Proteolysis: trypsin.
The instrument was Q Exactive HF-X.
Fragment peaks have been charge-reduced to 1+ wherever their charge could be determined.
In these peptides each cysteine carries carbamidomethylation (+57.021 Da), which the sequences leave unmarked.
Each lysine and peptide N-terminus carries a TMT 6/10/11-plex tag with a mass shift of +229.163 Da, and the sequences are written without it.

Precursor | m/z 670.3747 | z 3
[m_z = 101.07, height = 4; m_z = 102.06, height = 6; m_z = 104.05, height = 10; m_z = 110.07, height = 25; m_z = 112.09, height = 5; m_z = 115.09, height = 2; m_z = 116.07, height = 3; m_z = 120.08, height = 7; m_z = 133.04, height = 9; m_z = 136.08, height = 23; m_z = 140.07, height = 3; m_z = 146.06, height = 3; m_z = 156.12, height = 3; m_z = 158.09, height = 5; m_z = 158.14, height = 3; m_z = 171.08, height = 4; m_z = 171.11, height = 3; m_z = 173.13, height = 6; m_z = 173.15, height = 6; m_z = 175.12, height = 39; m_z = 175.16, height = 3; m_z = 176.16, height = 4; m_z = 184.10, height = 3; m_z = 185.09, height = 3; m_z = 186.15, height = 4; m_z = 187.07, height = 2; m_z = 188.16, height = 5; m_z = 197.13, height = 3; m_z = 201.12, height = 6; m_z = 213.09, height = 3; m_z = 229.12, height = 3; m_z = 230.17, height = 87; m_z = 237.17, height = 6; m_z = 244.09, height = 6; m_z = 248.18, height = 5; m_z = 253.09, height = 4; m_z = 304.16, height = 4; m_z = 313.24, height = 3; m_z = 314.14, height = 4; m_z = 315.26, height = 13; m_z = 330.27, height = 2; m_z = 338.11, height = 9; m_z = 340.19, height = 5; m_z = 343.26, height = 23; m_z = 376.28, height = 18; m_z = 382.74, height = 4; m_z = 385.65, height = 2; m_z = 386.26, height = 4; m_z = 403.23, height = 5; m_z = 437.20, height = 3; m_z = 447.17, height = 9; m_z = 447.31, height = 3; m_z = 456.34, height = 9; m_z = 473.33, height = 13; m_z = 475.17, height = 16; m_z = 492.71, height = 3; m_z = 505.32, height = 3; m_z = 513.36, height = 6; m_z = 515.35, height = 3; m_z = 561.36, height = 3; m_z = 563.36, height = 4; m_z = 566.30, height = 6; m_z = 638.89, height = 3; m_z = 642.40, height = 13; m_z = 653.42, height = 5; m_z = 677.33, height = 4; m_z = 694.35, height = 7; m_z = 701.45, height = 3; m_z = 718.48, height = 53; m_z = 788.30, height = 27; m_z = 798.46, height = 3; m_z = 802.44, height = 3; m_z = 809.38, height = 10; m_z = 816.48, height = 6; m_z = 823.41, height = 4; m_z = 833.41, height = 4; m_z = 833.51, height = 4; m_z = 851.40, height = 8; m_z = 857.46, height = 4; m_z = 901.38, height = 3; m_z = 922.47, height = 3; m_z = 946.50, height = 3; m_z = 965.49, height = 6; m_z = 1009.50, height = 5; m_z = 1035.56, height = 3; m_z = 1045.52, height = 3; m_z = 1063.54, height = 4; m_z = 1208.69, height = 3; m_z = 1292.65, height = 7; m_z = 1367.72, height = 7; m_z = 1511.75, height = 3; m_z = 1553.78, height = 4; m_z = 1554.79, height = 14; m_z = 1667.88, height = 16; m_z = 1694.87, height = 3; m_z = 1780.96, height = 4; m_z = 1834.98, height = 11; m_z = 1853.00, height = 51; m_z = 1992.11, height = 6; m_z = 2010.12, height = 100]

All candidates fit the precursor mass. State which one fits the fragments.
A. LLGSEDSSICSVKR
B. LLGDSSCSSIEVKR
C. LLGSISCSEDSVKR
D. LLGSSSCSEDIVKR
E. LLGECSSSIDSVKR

The answer is E. The matched b and y ions number 7 for A, 7 for B, 8 for C, 6 for D and 11 for E.

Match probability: 99%
What each peak is:
- y1, 175.12
- y4, 718.48
- y5, 833.51
- y10, 1367.72
- y12, 1553.78
- b1, 343.26
- b2, 456.34
- b3, 513.36
- b4, 642.40
- b5, 802.44
- b8, 1063.54
- y1-NH3, 158.09
- y2-NH3, 515.35
- y4-NH3, 701.45
- y5-NH3, 816.48
- b8-H2O, 1045.52
- a1, 315.26
- Imm-E, 102.06
- Imm-R-NH3, 112.09
- Imm-C(cam), 133.04
- whole tag, 230.17